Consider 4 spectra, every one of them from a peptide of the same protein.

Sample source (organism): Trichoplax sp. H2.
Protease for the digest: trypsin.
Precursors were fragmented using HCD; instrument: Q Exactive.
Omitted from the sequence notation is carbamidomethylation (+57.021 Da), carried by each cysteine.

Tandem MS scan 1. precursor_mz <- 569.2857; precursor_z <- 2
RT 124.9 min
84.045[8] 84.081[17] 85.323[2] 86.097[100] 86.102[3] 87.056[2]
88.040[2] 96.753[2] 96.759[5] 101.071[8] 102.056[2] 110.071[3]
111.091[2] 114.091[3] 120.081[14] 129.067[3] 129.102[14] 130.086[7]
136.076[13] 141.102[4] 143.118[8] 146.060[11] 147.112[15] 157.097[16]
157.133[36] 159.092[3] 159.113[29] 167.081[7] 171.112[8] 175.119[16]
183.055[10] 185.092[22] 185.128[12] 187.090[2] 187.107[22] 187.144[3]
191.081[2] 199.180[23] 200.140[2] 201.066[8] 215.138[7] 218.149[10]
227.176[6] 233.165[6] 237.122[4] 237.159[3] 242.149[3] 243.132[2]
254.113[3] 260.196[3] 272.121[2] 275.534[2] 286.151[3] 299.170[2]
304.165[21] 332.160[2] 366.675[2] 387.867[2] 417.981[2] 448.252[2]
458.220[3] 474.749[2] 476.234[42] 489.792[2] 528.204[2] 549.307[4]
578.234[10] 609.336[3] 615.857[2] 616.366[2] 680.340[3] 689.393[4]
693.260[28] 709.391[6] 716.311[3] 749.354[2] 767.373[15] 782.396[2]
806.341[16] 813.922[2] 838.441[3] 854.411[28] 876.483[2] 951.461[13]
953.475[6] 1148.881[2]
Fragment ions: y(1) = 147.112, y(2) = 218.149, y(5) = 549.307, y(6) = 680.340, y(7) = 767.373, y(8) = 854.411, y(9) = 951.461, y(9)++ = 476.234, b(2) = 187.107, b(5) = 458.220, y(1)-H2O = 129.102, y(1)-NH3 = 130.086, y(2)-H2O = 200.140, y(6)-NH3++ = 332.160, a(2) = 159.113, immonium K-NH3 = 84.081
Possible sequences: {"VSPSSMMTVAK": 0.99}

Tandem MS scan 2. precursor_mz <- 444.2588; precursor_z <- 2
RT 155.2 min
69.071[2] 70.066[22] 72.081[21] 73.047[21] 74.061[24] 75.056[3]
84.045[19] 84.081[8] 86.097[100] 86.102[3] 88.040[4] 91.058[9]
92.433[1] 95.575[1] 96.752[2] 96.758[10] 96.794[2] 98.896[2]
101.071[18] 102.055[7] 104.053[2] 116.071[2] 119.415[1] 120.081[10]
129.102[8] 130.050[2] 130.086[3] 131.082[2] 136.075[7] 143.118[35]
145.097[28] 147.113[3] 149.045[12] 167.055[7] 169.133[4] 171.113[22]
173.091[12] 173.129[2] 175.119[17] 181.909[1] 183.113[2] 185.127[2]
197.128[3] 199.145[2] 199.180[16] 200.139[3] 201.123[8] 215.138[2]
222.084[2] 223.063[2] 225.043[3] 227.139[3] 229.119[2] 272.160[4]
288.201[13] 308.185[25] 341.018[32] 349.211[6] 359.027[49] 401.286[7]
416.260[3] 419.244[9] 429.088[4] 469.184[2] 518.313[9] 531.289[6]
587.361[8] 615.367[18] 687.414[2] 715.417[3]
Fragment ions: y(1) = 175.119, y(2) = 288.201, y(3) = 401.286, y(4) = 587.361, y(5) = 715.417, b(2) = 173.091, a(1) = 74.061, a(2) = 145.097, immonium Q-NH3 = 84.045, immonium L/I = 86.097, immonium Q = 101.071
Possible sequences: {"TAQWLLR": 0.98}

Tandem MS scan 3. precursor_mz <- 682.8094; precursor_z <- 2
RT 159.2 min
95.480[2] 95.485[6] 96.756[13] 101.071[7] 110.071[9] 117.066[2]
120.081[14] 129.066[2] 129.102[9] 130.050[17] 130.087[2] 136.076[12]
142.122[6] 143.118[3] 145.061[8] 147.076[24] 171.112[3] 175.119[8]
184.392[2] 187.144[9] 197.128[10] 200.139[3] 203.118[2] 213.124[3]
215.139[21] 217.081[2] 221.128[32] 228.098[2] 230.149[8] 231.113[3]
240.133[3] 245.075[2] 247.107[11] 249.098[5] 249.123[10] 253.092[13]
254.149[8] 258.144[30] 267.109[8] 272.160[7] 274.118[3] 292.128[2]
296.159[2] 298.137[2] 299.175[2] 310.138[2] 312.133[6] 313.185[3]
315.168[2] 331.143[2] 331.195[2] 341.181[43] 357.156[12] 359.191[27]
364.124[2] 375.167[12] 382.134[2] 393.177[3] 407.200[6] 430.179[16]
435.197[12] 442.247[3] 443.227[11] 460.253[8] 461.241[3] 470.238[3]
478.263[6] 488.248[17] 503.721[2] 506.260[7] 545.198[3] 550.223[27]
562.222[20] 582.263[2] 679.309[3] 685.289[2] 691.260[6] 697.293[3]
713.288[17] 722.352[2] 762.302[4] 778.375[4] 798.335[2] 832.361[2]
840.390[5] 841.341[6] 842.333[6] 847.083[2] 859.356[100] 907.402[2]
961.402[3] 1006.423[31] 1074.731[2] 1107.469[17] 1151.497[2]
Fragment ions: y(1) = 147.076, y(2) = 310.138, y(4) = 562.222, y(5) = 691.260, y(6) = 762.302, y(7) = 859.356, y(7)++ = 430.179, y(8) = 1006.423, y(8)++ = 503.721, y(9) = 1107.469, b(2) = 145.061, b(3) = 258.144, b(4) = 359.191, b(5) = 506.260, y(1)-H2O = 129.066, y(1)-NH3 = 130.050, y(2)-H2O = 292.128, y(4)-NH3 = 545.198, y(7)-H2O = 841.341, y(7)-NH3 = 842.333, b(3)-H2O = 240.133, b(4)-H2O = 341.181, b(5)-H2O = 488.248, a(2) = 117.066, a(3) = 230.149, a(4) = 331.195, a(5) = 478.263, int. GI-CO = 143.118, int. GI = 171.112, int. IT-CO = 187.144, int. IT-H2O = 197.128, int. IT = 215.139, int. TF-CO = 221.128, int. TF-H2O = 231.113, int. EH-H2O = 249.098, int. TF = 249.123, int. HD = 253.092, int. GIT-H2O = 254.149, int. EH = 267.109, int. GIT = 272.160, int. PAE = 298.137, int. EHD-H2O = 364.124, int. EHD = 382.134, int. PAEH = 435.197, int. PAEHD = 550.223, int. PAEHDY = 713.288, immonium Q = 101.071, immonium H = 110.071, immonium F = 120.081, immonium Y = 136.076
Possible sequences: {"SGITFPAEHDYQ": 0.99}

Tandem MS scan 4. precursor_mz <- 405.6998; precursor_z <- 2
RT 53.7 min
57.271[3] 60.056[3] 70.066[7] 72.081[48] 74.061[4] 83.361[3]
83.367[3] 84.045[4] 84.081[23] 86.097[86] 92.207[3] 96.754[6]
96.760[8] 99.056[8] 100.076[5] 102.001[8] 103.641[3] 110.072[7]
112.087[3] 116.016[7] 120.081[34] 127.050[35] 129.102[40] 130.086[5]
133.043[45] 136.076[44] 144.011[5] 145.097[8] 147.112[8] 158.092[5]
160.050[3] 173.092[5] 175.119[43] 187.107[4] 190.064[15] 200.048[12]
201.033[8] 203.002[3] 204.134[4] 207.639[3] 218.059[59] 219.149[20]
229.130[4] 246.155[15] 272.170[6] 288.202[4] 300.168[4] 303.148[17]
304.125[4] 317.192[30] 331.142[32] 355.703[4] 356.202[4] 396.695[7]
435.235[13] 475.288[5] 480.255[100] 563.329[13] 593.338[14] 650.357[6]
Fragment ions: y(1) = 175.119, y(2) = 246.155, y(3) = 317.192, y(4) = 480.255, y(5) = 593.338, y(6) = 650.357, b(2) = 218.059, b(3) = 331.142, y(1)-NH3 = 158.092, y(2)-NH3 = 229.130, y(3)-NH3 = 300.168, b(2)-H2O = 200.048, a(1) = 133.043, a(2) = 190.064, a(3) = 303.148, precursor-H2O++ = 396.695, immonium L/I = 86.097, immonium R-NH3 = 112.087, immonium Y = 136.076
Possible sequences: {"CGIYAAR": 0.99}

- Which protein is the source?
  Adenosine kinase (TRIADDRAFT_50549, B3S1W1, Trichoplax adhaerens).

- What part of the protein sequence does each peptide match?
  TAQWLLR (74-80), VSPSSMMTVAK (174-184), CGIYAAR (322-328), SGITFPAEHDYQ (334-345).

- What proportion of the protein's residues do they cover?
  37/345 residues (11%).